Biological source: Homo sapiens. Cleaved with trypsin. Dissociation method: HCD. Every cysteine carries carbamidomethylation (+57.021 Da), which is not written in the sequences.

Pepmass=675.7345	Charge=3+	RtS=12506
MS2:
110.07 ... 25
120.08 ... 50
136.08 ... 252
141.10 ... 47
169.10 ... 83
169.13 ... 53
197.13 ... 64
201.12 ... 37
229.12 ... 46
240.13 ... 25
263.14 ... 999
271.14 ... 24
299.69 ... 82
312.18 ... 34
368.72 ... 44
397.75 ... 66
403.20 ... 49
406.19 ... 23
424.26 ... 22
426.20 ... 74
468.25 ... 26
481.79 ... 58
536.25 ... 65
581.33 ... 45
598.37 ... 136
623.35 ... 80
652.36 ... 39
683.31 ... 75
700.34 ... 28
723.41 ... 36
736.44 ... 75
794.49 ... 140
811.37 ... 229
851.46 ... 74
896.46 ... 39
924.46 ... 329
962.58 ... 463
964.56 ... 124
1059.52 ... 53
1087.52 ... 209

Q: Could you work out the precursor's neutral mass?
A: Neutral mass = 3 × (m/z − 1.00728) = 2024.182 Da.

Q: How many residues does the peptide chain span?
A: It contains 21 residues.

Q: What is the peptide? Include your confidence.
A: LDPAALAAQLVPAPVPAAALR
Confidence: 0.99

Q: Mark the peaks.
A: 201.12 = a2 | 229.12 = b2 | 240.13 = int(PAA) | 271.14 = int(AAQ) | 299.69 = y6 2+ | 397.75 = y8 2+ | 424.26 = int(PAALA) | 468.25 = b5 | 481.79 = y10 2+ | 581.33 = b6 | 598.37 = y6 | 652.36 = b7 | 723.41 = b8 | 794.49 = y8 | 851.46 = b9 | 962.58 = y10

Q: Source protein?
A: ProSAAS (PCSK1N, Q9UHG2), residues 145 to 165.